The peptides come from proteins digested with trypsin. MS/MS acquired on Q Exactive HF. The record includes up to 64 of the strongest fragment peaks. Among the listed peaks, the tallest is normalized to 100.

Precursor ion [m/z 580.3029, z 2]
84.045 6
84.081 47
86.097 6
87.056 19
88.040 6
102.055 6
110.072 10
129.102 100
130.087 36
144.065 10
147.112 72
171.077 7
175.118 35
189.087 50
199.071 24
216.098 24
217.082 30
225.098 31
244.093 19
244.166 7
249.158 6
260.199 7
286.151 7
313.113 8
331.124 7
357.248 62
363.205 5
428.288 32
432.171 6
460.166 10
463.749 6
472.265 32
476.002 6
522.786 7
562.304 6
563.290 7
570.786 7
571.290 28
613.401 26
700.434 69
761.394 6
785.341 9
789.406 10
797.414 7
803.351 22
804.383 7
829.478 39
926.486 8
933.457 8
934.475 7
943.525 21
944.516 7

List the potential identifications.
DTNESGKAPIK 99%

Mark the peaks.
84.045,immonium E-H2O
84.081,immonium K-NH3
86.097,immonium L/I
87.056,immonium N
88.040,a1
102.055,immonium E
129.102,y1-H2O
130.087,y1-NH3
147.112,y1
189.087,a2
199.071,b2-H2O
216.098,internal-TN
217.082,b2
244.093,internal-NE
260.199,y2
313.113,b3-H2O
331.124,b3
357.248,y3
428.288,y4
432.171,a4
460.166,b4
463.749,y9-NH3²⁺
472.265,y9²⁺
522.786,y10²⁺
571.290,precursor-H2O²⁺
613.401,y6
700.434,y7
785.341,b8-H2O
803.351,b8
829.478,y8
926.486,y9-NH3
943.525,y9

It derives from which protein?
RUN and FYVE domain-containing protein 2 (A0A7M7LQS8), residues 380 to 390 (not unique: other genes encoding it, 5).

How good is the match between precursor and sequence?
Computed m/z 580.3013, giving +2.7 ppm error.

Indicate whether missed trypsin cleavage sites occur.
Count: 1. Location: after K7.

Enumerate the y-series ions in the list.
y1, y2, y3, y4, y6, y7, y8, y9 and y10.